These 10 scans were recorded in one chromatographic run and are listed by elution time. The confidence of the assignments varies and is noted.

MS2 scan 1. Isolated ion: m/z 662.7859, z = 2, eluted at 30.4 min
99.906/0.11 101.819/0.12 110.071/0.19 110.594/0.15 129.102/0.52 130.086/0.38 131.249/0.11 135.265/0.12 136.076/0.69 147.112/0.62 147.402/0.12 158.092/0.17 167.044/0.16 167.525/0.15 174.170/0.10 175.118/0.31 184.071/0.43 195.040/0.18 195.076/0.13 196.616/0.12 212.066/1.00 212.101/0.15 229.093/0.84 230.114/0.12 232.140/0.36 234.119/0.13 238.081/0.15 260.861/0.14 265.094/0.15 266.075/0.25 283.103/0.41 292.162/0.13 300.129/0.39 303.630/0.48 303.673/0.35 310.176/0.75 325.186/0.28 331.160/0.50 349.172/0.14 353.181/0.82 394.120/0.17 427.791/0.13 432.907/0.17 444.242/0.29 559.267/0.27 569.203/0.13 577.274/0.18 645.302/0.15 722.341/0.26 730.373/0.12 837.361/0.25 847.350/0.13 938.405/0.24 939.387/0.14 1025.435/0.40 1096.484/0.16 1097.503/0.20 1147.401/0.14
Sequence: no peptide assigned

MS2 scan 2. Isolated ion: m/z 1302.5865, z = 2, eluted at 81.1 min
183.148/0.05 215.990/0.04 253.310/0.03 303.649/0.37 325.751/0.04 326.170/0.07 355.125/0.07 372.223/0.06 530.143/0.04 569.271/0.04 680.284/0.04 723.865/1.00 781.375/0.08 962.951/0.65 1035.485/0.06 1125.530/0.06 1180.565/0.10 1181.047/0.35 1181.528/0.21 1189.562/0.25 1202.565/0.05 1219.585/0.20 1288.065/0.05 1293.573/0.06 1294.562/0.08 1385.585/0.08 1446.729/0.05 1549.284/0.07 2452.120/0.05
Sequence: QDQ(-nh3)PIDFSEDARPSPC(cam)YQLAQR (confidence 20%); Q(-nh3)DQPIDFSEDARPSPC(cam)YQLAQR (confidence 15%)
The site of the modification is ambiguous.
Assigned peaks (first sequence):
1035.485 y8
1219.585 y10
1446.729 y12
723.865 y12^2+
781.375 y13^2+
962.951 y16^2+
1125.530 y19^2+
1181.047 y20^2+
355.125 b3
680.284 b6
1385.585 b12
1202.565 y10-NH3
1293.573 p-H2O^2+
326.170 PID internal

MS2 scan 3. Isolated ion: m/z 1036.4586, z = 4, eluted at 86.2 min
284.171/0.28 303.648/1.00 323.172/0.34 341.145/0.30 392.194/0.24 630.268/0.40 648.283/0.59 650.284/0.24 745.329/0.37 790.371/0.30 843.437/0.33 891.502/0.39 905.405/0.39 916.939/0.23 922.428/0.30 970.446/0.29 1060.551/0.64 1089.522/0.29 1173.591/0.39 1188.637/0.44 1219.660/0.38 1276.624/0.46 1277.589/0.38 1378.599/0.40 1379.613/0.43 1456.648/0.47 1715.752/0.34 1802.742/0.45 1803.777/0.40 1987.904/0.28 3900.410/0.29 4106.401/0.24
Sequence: LHM(ox)YSPPQC(cam)VPENTGYTYALSSSYSSDALDFETEHK picked at isotope +2 (confidence 90%)
Monoisotopic mass: 4139.8041 Da | Intensity explained: 49% | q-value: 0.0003 | Order not shown by the fragments: L1-S5, P7-Q8, C9-V10, P11-L20, S22-Y24, S25-D27, A28-L29, F31-E34, H35-K36
Assigned peaks:
284.171 y2
790.371 y6
905.405 y7
1089.522 y9
1378.599 y12
1715.752 y15
1802.742 y16
1456.648 y26^2+
648.283 b5
745.329 b6
970.446 b8
1277.589 y23-H2O^2+
630.268 b5-H2O
323.172 PPQ internal
341.145 PEN internal
1379.613 y12 M+1

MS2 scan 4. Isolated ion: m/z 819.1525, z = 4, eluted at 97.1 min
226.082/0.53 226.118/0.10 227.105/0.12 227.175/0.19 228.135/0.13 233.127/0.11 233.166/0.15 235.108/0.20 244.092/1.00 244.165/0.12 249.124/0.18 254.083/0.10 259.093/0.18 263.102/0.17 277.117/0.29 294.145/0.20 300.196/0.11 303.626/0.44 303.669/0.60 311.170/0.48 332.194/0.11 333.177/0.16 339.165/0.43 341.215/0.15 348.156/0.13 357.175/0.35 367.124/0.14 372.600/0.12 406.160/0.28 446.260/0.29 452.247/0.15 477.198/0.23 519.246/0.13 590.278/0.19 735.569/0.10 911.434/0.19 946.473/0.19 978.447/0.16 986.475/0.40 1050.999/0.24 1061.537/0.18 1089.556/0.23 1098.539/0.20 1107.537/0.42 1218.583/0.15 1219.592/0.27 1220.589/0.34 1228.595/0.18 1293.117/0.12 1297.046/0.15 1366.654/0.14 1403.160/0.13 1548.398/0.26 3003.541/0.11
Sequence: ENIIAFEEIIEPYRLHEDDKEQDIADK picked at isotope +1 (confidence 90%)
Monoisotopic mass: 3271.5885 Da | Intensity explained: 58% | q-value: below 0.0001 | Order not shown by the fragments: E1-N2, I4-A5, E8-I9, P12-R14, L15-D19, K20-D23, A25-K27
Assigned peaks:
333.177 y3
446.260 y4
946.473 y8
519.246 y13^3+
986.475 y16^2+
1050.999 y17^2+
1107.537 y18^2+
1228.595 y20^2+
1293.117 y21^2+
1366.654 y22^2+
911.434 y22^3+
244.092 b2
357.175 b3
1098.539 y18-H2O^2+
226.082 b2-H2O
339.165 b3-H2O
452.247 b4-H2O
1219.592 b20-NH3^2+
227.175 II internal
228.135 NI internal
249.124 FE-CO internal
259.093 EE internal
277.117 FE internal
332.194 IAF internal
341.215 NII internal
348.156 AFE internal
406.160 FEE internal
477.198 AFEE internal

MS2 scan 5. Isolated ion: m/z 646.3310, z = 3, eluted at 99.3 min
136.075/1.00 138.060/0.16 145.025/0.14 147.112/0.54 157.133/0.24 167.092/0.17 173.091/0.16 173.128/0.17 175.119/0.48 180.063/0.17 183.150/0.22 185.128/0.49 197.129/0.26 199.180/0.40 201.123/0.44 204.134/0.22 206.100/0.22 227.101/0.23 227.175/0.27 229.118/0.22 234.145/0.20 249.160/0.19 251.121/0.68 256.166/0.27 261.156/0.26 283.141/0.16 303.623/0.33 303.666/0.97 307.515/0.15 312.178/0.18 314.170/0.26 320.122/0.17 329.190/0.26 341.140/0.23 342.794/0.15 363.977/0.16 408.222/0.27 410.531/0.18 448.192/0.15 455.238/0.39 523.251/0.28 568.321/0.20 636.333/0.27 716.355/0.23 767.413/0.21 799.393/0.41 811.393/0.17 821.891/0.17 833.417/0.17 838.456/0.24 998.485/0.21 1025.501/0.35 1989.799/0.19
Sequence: IFH(cam)IVENDLYIDFGGK (confidence 70%)
Assigned peaks:
147.112 y1
204.134 y2
408.222 y4
523.251 y5
636.333 y6
799.393 y7
261.156 b2
455.238 b3
568.321 b4
1025.501 b8
320.122 DFG internal
136.075 imm(Y)

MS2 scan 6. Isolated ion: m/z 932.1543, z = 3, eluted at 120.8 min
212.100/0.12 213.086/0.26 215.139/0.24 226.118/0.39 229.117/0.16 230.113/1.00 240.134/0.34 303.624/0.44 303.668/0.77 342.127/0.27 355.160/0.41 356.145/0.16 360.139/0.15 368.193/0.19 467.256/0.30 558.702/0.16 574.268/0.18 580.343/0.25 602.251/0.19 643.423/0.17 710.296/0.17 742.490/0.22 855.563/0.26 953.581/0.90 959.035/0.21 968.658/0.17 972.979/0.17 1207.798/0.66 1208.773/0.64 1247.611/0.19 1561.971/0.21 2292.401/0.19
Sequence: LAGTGLC(cam)SDPEEPQEPAAIIVNLLRK picked at isotope +3 (confidence 85%); LAGTGLC(cam)SDPEEPQ(deam)EPAAIIVNLLRK picked at isotope +2 (confidence 5%)
A deamidated peptide is hard to tell from a heavier isotope of the unmodified one.
Monoisotopic mass: 2790.4586 Da | Intensity explained: 19% | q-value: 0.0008 | Order not shown by the fragments: L1-D9, P10-E12, P13-E15, P16-A18, N22-K26
Assigned peaks (first sequence):
643.423 y5
742.490 y6
855.563 y7
968.658 y8
1207.798 y11
1561.971 y14
959.035 y17^2+

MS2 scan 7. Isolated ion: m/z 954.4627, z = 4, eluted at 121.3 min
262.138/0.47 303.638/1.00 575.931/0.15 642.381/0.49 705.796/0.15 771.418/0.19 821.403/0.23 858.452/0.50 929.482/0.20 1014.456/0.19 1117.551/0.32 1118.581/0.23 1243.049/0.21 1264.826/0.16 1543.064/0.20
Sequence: GPEQEEC(cam)EGLLQQWREEGLSQVLSTASEGPLIDK picked at isotope +2 (confidence 55%)
Assigned peaks:
262.138 y2
642.381 y6
771.418 y7
858.452 y8
929.482 y9
1117.551 y11

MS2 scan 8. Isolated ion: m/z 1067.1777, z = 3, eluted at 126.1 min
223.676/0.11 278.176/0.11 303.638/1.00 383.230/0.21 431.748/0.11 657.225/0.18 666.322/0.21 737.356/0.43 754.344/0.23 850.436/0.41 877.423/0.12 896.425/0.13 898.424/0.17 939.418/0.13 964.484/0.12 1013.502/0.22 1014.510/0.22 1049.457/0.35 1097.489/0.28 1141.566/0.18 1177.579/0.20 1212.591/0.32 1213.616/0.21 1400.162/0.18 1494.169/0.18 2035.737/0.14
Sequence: VLSTNTDDN(deam)IGGAHFTETLAQYLASEFQR (confidence 60%); VLSTN(deam)TDDNIGGAHFTETLAQYLASEFQR (confidence 10%); VLSTNTDDNIGGAHFTETLAQYLASEFQR picked at isotope +1 (confidence 5%)
Assigned peaks (first sequence):
666.322 y5
737.356 y6
850.436 y7
1013.502 y8
1141.566 y9
1212.591 y10
1177.579 y21^2+
1400.162 y25^2+
1494.169 y27^2+
383.230 b4-H2O
1014.510 y8 M+1

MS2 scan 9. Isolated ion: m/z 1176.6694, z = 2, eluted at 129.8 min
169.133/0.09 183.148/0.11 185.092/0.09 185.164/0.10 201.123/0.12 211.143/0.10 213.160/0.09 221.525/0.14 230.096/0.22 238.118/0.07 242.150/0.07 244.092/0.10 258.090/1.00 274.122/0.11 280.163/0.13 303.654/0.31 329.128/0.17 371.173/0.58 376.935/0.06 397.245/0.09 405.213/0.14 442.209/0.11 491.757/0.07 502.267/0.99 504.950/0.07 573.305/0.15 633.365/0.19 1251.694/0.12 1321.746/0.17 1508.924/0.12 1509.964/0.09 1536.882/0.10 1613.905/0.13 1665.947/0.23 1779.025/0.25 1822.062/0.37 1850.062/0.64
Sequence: IVTTPQTVLRINSIEIAPC(cam)LL picked at isotope +1 (confidence 90%)
Monoisotopic mass: 2350.3294 Da | Intensity explained: 52% | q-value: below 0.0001 | Order not shown by the fragments: I1-V2, T3-I14, C19-L21
Assigned peaks:
405.213 y3
502.267 y4
573.305 y5
213.160 b2
1536.882 b14
1665.947 b15
1779.025 b16
1850.062 b17
397.245 b4-H2O
185.164 a2
1822.062 a17
329.128 APC(cam) internal
371.173 PC(cam)L internal
442.209 IAPC(cam) internal

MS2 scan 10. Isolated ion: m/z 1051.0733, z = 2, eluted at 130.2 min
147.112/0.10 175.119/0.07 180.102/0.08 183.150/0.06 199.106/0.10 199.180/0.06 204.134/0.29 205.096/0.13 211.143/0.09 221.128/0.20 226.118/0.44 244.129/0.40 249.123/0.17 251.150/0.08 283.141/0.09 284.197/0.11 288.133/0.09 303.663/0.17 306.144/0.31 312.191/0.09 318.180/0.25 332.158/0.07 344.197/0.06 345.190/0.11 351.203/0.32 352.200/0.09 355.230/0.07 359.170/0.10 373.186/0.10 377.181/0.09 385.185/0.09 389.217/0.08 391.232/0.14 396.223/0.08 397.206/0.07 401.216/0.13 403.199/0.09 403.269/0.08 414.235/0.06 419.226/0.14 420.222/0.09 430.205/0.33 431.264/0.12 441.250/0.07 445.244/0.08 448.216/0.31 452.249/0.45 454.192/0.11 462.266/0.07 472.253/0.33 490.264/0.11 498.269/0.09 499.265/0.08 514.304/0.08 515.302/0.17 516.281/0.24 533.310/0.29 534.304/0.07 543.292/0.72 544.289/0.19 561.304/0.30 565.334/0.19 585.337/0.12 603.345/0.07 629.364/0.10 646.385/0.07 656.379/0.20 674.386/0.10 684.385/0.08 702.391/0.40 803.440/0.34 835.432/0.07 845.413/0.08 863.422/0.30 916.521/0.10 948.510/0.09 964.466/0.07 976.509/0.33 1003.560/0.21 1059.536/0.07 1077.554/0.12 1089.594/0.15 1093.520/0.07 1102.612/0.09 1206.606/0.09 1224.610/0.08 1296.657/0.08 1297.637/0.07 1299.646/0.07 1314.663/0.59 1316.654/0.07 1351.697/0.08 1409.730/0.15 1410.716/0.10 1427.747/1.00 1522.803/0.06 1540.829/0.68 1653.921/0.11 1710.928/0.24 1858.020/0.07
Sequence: AATFGLILD(-h2o)DVSLTHLTFGK (confidence 45%); AATFGLILDD(-h2o)VSLTHLTFGK (confidence 45%)
The site of the modification is ambiguous.
Assigned peaks (first sequence):
147.112 y1
204.134 y2
351.203 y3
452.249 y4
565.334 y5
702.391 y6
803.440 y7
916.521 y8
1003.560 y9
1102.612 y10
1314.663 y12
1427.747 y13
1540.829 y14
1653.921 y15
1710.928 y16
1858.020 y17
244.129 b3
448.216 b5
561.304 b6
674.386 b7
684.385 y6-H2O
1296.657 y12-H2O
1297.637 y12-NH3
1409.730 y13-H2O
1410.716 y13-NH3
1522.803 y14-H2O
226.118 b3-H2O
373.186 b4-H2O
430.205 b5-H2O
543.292 b6-H2O
656.379 b7-H2O
420.222 a5
533.310 a6
205.096 FG internal
221.128 TF-CO internal
249.123 TF internal
251.150 HL internal
284.197 GLI internal
288.133 TFG-H2O internal
306.144 TFG internal
318.180 FGL internal
377.181 ATFG internal
419.226 TFGL internal
431.264 FGLI internal
499.265 HLTF internal

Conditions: Organisms in this study: Caenorhabditis elegans and Homo sapiens. The proteins were cleaved with trypsin. Spectra were acquired by HCD fragmentation; the instrument was Q Exactive HF.